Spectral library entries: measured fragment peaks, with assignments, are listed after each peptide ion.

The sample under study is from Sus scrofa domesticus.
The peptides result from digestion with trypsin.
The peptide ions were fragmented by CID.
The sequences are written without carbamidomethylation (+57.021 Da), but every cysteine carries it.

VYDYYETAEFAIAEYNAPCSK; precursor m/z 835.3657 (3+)
72.079 , 450 immonium V
86.095 , 965 immonium L/I
91.053 , 102
102.053 , 101
102.680 , 90
120.078 , 711 immonium F
129.102 , 134 y1-H2O
130.083 , 137
136.072 , 480
147.106 , 99
157.132 , 168
175.114 , 108
201.084 , 292 int(AE)
201.120 , 177
235.142 , 426 a2
263.138 , 95 b2
278.111 , 106 int(YN)
295.671 , 92
327.137 , 112
332.199 , 138
348.153 , 134 int(AEF)
378.165 , 250 b3
391.197 , 121
420.183 , 102 y7++
442.155 , 103
491.227 , 999 y4
541.227 , 170 b4
562.262 , 200 y5
566.802 , 106
616.306 , 107
633.317 , 90
641.277 , 142
676.305 , 226 y6
676.778 , 140
677.294 , 125
677.787 , 146
704.287 , 117 b5
714.366 , 136
725.037 , 137
732.340 , 92
733.335 , 123
751.315 , 92
791.415 , 96
810.912 , 97
825.477 , 99
826.354 , 90
836.968 , 155
837.084 , 124
837.209 , 93
837.688 , 107
837.897 , 103
838.440 , 190
839.363 , 311 y7
868.158 , 94
868.441 , 130
881.964 , 93
922.016 , 107
951.403 , 105
968.410 , 270 y8
969.409 , 295 y8 iso1
1039.445 , 260 y9
1134.468 , 206 b9
1352.569 , 146 b11
1353.555 , 119
How sure: near certain